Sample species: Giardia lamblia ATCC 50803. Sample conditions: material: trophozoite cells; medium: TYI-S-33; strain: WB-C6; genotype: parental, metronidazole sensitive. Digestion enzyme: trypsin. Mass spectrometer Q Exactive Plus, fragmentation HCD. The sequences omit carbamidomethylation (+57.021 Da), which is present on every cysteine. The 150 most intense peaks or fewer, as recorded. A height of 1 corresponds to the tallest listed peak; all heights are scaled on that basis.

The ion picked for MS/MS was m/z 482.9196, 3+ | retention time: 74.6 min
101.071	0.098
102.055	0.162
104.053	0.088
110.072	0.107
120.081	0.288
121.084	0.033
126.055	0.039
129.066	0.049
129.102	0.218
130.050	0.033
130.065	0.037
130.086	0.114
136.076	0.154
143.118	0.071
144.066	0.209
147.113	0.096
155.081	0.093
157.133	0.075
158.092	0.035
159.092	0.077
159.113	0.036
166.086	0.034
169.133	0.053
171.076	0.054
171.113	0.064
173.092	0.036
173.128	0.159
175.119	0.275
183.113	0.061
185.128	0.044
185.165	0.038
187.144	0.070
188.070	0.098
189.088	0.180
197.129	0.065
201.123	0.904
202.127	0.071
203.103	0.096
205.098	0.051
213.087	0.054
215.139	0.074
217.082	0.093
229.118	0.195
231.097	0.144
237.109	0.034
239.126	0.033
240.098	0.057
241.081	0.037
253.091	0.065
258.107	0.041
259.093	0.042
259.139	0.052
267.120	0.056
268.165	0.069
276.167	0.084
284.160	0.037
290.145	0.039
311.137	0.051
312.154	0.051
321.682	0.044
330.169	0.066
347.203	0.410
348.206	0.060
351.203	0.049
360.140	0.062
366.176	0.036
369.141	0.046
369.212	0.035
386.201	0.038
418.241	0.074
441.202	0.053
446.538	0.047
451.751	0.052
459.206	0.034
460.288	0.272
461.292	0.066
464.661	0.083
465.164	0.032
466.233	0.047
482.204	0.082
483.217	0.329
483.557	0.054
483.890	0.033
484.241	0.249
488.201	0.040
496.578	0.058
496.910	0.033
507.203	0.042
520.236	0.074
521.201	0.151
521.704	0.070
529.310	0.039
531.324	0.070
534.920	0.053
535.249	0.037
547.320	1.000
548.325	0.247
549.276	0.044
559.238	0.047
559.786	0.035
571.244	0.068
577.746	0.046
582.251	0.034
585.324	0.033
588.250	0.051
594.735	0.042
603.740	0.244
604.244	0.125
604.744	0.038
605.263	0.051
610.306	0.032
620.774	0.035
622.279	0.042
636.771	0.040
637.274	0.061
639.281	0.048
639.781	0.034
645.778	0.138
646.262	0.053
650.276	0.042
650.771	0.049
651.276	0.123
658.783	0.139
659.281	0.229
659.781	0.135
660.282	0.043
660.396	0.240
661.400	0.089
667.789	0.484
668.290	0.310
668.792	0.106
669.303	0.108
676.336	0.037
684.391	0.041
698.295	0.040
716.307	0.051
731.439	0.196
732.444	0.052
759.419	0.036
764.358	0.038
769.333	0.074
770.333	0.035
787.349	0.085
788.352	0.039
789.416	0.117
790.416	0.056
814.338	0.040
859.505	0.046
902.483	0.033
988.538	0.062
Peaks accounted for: 175.119: y1 +R, 276.167: y2 +T, 347.203: y3 +A, 460.288: y4 +L, 547.320: y5 +S, 660.396: y6 +L, 731.439: y7 +A, 859.505: y8 +Q, 988.538: y9 +E, 229.118: b2 +DL, 330.169: b3 +T, 459.206: b4 +E, 588.250: b5 +E, 716.307: b6 +Q, 787.349: b7 +A, 158.092: y1-NH3, 259.139: y2-NH3, 529.310: y5-H2O, 312.154: b3-H2O, 441.202: b4-H2O, 698.295: b6-H2O, 769.333: b7-H2O, 201.123: a2, 360.140: int. TEE, 488.201: int. TEEQ, 101.071: immonium Q, 102.055: immonium E, 202.127: a2 iso1, 348.206: y3 iso1, 461.292: y4 iso1, 548.325: y5 iso1, 661.400: y6 iso1, 732.444: y7 iso1, 770.333: b7-H2O iso1, 788.352: b7 iso1
Possible peptides:
1) DLTEEQALSLATR [confident]
PTMs: none | Elemental formula: C60H103N17O24 | Calculated monoisotopic mass: 1445.7362 Da | Precursor mass error: +0.5 ppm | Bonds covered: 11 of 12 | Taxon: Giardia intestinalis | Neutral mass: 1445.737 Da | Residues whose order the peaks leave open: D1-L2
Apparently also in the isolation window: KDDILVLMESER, charge 3, m/z 483.25; its peaks: 520.236: y4, 585.324: b5, 651.276: y5, 684.391: b6, 764.358: y6